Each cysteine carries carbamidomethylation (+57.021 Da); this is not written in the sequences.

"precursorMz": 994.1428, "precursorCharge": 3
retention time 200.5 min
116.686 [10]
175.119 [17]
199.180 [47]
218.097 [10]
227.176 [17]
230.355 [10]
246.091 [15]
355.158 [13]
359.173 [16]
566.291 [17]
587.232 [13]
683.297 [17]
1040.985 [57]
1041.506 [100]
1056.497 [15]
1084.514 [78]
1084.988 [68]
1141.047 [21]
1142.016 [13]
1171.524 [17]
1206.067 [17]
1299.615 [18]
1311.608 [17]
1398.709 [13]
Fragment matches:
mz,ion
175.119,y(1) +R
566.291,y(4) +YVE
1056.497,y(8)
1171.524,y(9) +D
1299.615,y(10) +K
1398.709,y(11) +V
1040.985,y(17)(2+)
1084.514,y(18)(2+) +S
1141.047,y(19)(2+) +L
227.176,b(2) +LL
1311.608,y(22)-NH3(2+)
683.297,b(6)-NH3
1142.016,b(20)-NH3(2+)
199.180,a(2)
355.158,internal PEQ
Best hit: LLDNDELSPEQVNDVKDFLDDYVER (fairly high)
PTMs: none | Molecular formula: C129H198N32O49 | Neutral mass: 2979.407 Da

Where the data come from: The proteins were cleaved with trypsin. These spectra were measured on Q Exactive.